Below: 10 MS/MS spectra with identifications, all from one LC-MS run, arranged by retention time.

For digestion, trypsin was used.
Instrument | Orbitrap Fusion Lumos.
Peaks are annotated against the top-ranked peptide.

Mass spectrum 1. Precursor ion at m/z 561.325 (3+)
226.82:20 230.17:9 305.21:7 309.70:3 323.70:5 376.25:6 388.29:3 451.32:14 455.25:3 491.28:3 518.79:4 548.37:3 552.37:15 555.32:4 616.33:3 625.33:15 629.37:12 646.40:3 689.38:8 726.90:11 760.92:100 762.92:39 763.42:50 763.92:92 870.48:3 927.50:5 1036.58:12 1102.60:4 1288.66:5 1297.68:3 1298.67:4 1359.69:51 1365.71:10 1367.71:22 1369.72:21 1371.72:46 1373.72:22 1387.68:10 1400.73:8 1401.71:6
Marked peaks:
* 305.21 = cleaved tag
* 323.70 = b3^2+
* 376.25 = b1
* 451.32 = y1
* 518.79 = y7^2+
* 552.37 = y2
* 555.32 = precursor-H2O^3+
* 616.33 = b9^2+
* 629.37 = b3-NH3
* 646.40 = b3
* 870.48 = b6-NH3
* 927.50 = b7-NH3
* 1036.58 = y7
Plausible peptides:
  (tmtpro)-ANRPGSGWTK(tmtpro) (prob. 90%)
Modifications: a TMTpro tag on the N-terminus and a TMTpro tag on K10 | Chemical formula: C62[13C]14H122N18[15N]4O20 | Residues whose order the peaks leave open: N2-R3, P4-W8

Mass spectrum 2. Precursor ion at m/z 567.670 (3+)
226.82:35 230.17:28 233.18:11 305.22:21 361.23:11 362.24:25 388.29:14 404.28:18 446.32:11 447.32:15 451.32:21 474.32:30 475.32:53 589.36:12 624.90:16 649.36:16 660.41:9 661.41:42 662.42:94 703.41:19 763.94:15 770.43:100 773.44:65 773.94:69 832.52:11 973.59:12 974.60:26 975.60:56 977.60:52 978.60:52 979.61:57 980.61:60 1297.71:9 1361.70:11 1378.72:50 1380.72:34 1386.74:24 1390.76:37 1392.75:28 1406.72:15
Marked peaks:
* 305.22 = cleaved tag
* 404.28 = b1
* 589.36 = b3
* 624.90 = b6^2+
* 649.36 = y8^2+
* 703.41 = b4
* 763.94 = b8^2+
* 1297.71 = y8
Plausible peptides:
  (tmtpro)-VGQNLK(tmtpro)YDR (prob. 90%)
Modifications: a TMTpro tag on the N-terminus and a TMTpro tag on K6 | Chemical formula: C63[13C]14H127N17[15N]4O21 | Residues whose order the peaks leave open: G2-Q3, L5-K6, Y7-D8

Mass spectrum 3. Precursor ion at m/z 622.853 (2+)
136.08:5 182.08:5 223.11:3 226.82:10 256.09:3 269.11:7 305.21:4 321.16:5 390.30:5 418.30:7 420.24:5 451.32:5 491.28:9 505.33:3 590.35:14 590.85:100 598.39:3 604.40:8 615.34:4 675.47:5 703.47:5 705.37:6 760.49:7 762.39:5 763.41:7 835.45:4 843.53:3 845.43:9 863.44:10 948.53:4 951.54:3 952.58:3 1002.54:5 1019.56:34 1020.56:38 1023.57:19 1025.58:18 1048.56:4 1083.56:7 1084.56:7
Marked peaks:
* 136.08 = immonium Y
* 305.21 = cleaved tag
* 321.16 = y5^2+
* 390.30 = a1
* 418.30 = b1
* 505.33 = b2
* 590.85 = precursor-CH4SO^2+
* 604.40 = b3
* 675.47 = a4
* 703.47 = b4
* 760.49 = b5
* 763.41 = y7-CH4SO
* 843.53 = b6-CH4SO
Plausible peptides:
  (tmtpro)-ISVVGM(ox)YR (prob. 90%)
Modifications: a TMTpro tag on the N-terminus and oxidation on M6 | Chemical formula: C49[13C]7H94N12[15N]2O15S | Residues whose order the peaks leave open: M6-R8

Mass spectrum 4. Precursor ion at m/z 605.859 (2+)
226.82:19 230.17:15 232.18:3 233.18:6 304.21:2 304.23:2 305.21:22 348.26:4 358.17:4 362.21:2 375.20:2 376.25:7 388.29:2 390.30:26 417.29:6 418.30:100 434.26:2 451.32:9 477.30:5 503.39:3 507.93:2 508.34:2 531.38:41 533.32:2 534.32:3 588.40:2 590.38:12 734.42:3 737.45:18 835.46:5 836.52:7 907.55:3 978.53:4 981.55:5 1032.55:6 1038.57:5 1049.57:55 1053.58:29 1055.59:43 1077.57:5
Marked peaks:
* 305.21 = cleaved tag
* 348.26 = a1
* 358.17 = y3-NH3
* 375.20 = y3
* 376.25 = b1
* 477.30 = b2
* 590.38 = b3
* 734.42 = y6
* 737.45 = b4
* 835.46 = y7
* 836.52 = b5
* 907.55 = b6
Plausible peptides:
  (tmtpro)-ATLFVAER (prob. 90%)
Modifications: a TMTpro tag on the N-terminus | Chemical formula: C49[13C]7H92N12[15N]2O15 | Residues whose order the peaks leave open: E7-R8

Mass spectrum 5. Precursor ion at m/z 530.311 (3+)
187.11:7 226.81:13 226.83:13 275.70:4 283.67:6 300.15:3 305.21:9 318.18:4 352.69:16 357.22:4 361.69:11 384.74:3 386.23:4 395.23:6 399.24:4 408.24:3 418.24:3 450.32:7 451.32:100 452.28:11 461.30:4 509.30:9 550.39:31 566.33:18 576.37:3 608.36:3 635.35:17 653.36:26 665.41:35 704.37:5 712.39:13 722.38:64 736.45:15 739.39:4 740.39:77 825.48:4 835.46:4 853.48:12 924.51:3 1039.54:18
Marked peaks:
* 275.70 = y2^2+
* 300.15 = int. LAD
* 305.21 = cleaved tag
* 451.32 = y1
* 452.28 = b1
* 509.30 = b2
* 550.39 = y2
* 566.33 = b3
* 635.35 = b4-H2O
* 653.36 = b4
* 665.41 = y3
* 712.39 = a5
* 722.38 = b5-H2O
* 736.45 = y4
* 740.39 = b5
* 825.48 = a6
* 835.46 = b6-H2O
* 853.48 = b6
* 924.51 = b7
* 1039.54 = b8
Plausible peptides:
  (tmtpro)-FGGSSLADVK(tmtpro) (prob. 99%)
Modifications: a TMTpro tag on the N-terminus and a TMTpro tag on K10 | Chemical formula: C59[13C]14H119N13[15N]4O21 | Residues whose order the peaks leave open: none

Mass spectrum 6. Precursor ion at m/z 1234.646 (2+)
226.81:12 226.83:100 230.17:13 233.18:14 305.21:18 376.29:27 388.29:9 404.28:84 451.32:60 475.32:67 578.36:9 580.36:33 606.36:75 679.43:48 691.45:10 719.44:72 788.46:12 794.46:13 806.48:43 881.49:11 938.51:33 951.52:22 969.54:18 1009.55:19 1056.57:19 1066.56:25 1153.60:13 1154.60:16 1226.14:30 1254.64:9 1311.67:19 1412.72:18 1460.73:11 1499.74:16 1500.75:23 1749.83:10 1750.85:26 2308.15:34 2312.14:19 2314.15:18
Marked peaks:
* 305.21 = cleaved tag
* 376.29 = a1
* 404.28 = b1
* 451.32 = y1
* 475.32 = b2
* 578.36 = a3
* 580.36 = y2
* 606.36 = b3
* 679.43 = y3
* 691.45 = a4
* 719.44 = b4
* 788.46 = b5-H2O
* 794.46 = y4
* 806.48 = b5
* 881.49 = y5
* 938.51 = y6
* 951.52 = b6-H2O
* 969.54 = b6
* 1009.55 = y7
* 1056.57 = b7
* 1066.56 = y8
* 1153.60 = y9
* 1154.60 = y9 13C
* 1226.14 = precursor-NH3^2+
* 1254.64 = y10
* 1311.67 = y11
* 1412.72 = y12
* 1499.74 = y13
* 1500.75 = y13 13C
* 1749.83 = y15
Plausible peptides:
  (tmtpro)-VAMLSYSTGTSGAGSDVEK(tmtpro) (prob. 99%)
Modifications: a TMTpro tag on the N-terminus and a TMTpro tag on K19 | Chemical formula: C93[13C]14H176N22[15N]4O37S | Residues whose order the peaks leave open: none

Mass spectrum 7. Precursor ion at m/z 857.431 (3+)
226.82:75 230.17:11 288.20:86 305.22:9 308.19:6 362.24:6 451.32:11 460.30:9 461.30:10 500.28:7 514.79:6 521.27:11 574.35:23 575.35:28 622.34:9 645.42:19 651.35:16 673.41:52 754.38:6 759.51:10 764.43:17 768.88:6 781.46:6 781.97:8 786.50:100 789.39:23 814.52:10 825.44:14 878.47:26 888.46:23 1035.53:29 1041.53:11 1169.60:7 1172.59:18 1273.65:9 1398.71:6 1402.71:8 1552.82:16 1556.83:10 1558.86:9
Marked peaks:
* 288.20 = y2
* 305.22 = cleaved tag
* 500.28 = y4
* 651.35 = b3
* 764.43 = b4
* 789.39 = y7
* 878.47 = b5
* 888.46 = y8
* 1035.53 = y9
* 1041.53 = b6
* 1169.60 = b7
* 1172.59 = y10
* 1273.65 = y11
* 1398.71 = b9
Plausible peptides:
  (tmtpro)-MTNLNYQQTHFVMSAPDIR (prob. 99%)
Modifications: a TMTpro tag on the N-terminus | Chemical formula: C106[13C]7H177N29[15N]2O33S2 | Residues whose order the peaks leave open: M1-N3, M13-A15, P16-D17, I18-R19

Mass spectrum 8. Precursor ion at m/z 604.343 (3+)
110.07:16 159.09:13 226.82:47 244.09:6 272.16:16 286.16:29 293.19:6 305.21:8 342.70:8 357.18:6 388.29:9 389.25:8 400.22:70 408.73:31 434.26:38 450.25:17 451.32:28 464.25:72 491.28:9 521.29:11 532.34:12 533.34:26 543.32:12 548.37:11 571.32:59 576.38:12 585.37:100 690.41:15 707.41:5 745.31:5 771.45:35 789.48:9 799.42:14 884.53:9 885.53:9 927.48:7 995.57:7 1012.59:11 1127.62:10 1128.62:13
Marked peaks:
* 110.07 = immonium H
* 159.09 = immonium W
* 244.09 = int. DQ
* 286.16 = b2^2+
* 293.19 = y5^2+
* 305.21 = cleaved tag
* 342.70 = b3^2+
* 357.18 = int. IDQ
* 389.25 = y3
* 400.22 = b4^2+
* 434.26 = b1
* 464.25 = b5^2+
* 543.32 = a2
* 571.32 = b2
* 585.37 = y5
* 771.45 = y6
* 799.42 = b4
* 884.53 = y7
* 885.53 = y7 13C
* 927.48 = b5
* 995.57 = y8-NH3
* 1012.59 = y8
* 1127.62 = y9
* 1128.62 = y9 13C
Plausible peptides:
  (tmtpro)-EHIDQLWPVLTR (prob. 99%)
Modifications: a TMTpro tag on the N-terminus | Chemical formula: C77[13C]7H132N20[15N]2O22 | Residues whose order the peaks leave open: P8-V9, L10-R12

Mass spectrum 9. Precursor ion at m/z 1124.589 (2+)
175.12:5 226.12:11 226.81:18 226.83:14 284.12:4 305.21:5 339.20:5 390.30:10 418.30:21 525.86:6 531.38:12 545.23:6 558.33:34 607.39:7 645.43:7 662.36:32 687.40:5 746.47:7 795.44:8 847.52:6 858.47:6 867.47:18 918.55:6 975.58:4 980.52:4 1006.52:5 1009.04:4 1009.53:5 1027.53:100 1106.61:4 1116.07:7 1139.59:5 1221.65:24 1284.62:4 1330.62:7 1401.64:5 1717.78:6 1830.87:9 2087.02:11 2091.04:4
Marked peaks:
* 175.12 = y1
* 284.12 = int. DPA
* 305.21 = cleaved tag
* 390.30 = a1
* 418.30 = b1
* 531.38 = b2
* 558.33 = y5
* 645.43 = b3
* 746.47 = b4
* 847.52 = b5
* 918.55 = b6
* 975.58 = b7
* 1009.53 = y9-H2O
* 1027.53 = y9
* 1106.61 = b8
* 1116.07 = precursor-NH3^2+
* 1221.65 = b9
* 1330.62 = y12
* 1401.64 = y13
* 1717.78 = y16
* 1830.87 = y17
Plausible peptides:
  (tmtpro)-LLNTTAGMDPAWDAAIQR (prob. 99%)
Modifications: a TMTpro tag on the N-terminus | Chemical formula: C92[13C]7H159N25[15N]2O30S | Residues whose order the peaks leave open: P10-D13, A14-Q17

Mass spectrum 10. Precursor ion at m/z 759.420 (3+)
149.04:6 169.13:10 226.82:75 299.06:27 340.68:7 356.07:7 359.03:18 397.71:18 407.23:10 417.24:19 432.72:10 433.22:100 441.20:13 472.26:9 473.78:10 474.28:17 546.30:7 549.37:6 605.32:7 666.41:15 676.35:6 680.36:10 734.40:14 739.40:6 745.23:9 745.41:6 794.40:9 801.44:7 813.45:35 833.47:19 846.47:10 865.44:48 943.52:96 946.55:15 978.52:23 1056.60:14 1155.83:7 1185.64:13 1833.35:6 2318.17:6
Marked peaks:
* 472.26 = y9^2+
* 680.36 = b3
* 745.41 = y7
* 794.40 = b4
* 801.44 = b5-CH4SO
* 846.47 = y8
* 865.44 = b5
* 943.52 = y9
* 978.52 = b6
* 1056.60 = y10
* 1185.64 = y11
Plausible peptides:
  (tmtpro)-M(ox)VENALLEIPTGLIEASR (prob. 99%)
Modifications: a TMTpro tag on the N-terminus and oxidation on M1 | Chemical formula: C93[13C]7H171N23[15N]2O32S | Residues whose order the peaks leave open: M1-E3, G12-R18